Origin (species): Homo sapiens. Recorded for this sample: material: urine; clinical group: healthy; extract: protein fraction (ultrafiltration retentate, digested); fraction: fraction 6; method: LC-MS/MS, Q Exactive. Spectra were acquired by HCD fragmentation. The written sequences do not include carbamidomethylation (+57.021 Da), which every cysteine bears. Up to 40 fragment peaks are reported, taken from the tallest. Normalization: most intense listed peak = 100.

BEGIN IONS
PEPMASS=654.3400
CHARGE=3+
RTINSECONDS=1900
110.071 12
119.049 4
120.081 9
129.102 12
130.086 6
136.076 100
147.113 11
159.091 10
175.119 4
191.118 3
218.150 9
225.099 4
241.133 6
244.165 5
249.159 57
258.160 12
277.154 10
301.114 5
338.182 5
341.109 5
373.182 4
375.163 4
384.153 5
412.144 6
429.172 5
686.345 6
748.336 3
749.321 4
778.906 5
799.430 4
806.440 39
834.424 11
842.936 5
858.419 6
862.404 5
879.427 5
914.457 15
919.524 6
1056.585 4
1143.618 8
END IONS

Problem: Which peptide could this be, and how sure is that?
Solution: YLQDNAISHIPYNTLAK (99%)

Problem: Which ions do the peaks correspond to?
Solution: [(110.071, "H immonium"), (129.102, "y1-H2O"), (130.086, "y1-NH3"), (136.076, "Y immonium"), (147.113, "y1"), (218.150, "y2"), (225.099, "internal-SH"), (249.159, "a2"), (277.154, "b2"), (301.114, "internal-DNA"), (338.182, "internal-ISH"), (375.163, "internal-PYN"), (429.172, "internal-QDNA"), (778.906, "y14 2+"), (806.440, "y7"), (834.424, "y15-NH3 2+"), (842.936, "y15 2+"), (919.524, "y8"), (1056.585, "y9"), (1143.618, "y10")]